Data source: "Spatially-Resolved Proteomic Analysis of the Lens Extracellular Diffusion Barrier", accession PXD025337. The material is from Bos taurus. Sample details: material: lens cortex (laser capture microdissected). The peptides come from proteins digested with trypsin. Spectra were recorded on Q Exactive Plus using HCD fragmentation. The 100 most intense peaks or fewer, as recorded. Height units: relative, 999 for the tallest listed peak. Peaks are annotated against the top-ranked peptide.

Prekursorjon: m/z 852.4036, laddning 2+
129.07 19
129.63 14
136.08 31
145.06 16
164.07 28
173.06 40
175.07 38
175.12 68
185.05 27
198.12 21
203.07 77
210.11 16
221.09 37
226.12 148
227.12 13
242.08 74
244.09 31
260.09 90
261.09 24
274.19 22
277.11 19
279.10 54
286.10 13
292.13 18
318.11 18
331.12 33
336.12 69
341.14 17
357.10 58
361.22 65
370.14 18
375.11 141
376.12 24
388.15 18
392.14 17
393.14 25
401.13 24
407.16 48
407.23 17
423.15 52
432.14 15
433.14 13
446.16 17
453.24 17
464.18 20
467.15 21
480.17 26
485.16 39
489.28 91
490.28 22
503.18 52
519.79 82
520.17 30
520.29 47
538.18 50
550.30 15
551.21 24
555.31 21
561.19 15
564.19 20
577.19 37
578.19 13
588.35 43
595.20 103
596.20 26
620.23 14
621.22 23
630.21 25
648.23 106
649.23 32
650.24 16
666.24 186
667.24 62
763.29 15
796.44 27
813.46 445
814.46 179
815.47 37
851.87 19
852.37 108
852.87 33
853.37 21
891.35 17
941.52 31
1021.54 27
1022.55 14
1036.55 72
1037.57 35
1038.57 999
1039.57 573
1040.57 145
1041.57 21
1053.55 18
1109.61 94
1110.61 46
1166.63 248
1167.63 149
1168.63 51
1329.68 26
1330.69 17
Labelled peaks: nothing assigned
Candidates: no reliable match
Neutral mass: 1702.793 Da